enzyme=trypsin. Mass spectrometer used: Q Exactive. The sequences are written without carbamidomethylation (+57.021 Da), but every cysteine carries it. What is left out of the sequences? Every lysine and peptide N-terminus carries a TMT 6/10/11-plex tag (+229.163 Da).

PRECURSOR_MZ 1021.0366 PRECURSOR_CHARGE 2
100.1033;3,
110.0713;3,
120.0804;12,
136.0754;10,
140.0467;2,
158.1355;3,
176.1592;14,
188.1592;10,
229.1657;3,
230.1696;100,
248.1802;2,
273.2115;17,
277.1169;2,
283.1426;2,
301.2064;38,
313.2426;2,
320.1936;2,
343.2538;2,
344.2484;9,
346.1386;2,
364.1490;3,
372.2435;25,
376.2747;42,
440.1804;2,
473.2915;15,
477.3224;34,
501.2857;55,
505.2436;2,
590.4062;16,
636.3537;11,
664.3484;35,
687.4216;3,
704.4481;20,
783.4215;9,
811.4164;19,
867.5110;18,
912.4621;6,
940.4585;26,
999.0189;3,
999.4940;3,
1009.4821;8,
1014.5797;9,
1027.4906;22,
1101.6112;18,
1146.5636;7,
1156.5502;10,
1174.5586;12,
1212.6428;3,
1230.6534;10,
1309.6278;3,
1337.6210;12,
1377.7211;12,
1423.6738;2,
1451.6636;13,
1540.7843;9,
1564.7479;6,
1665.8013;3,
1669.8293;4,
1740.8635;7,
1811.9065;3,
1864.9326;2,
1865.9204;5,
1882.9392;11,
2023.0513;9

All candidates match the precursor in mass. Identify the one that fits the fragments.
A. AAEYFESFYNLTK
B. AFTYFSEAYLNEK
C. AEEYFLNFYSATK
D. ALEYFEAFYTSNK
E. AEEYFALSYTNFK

A
b and y ions matched: 24 for A, 6 for B, 6 for C, 4 for D and 6 for E.

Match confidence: confident, 99%
Ions assigned:
tag ion: 230.17
b3: 501.29
y1: 376.27
b1: 301.21
b4: 664.35
y2: 477.32
b6: 940.46
b2: 372.24
b7: 1027.49
y4: 704.45
b5: 811.42
y5: 867.51
y7: 1101.61
a1: 273.21
y3: 590.41
a3: 473.29
b10: 1451.66
immonium F: 120.08
y9: 1377.72
b8: 1174.56
b9: 1337.62
a4: 636.35
y8: 1230.65
b8-H2O: 1156.55
immonium Y: 136.08
y6: 1014.58
a2: 344.25
y10: 1540.78
a5: 783.42
b7-H2O: 1009.48
a8: 1146.56
y12: 1740.86
a6: 912.46
b11: 1564.75
y11: 1669.83
a9: 1309.63
a7: 999.49
int(AEY): 364.15
b12: 1665.80
y4-NH3: 687.42
y8-H2O: 1212.64
a10: 1423.67
int(EYF): 440.18
int(FE): 277.12
int(AEY-H2O): 346.14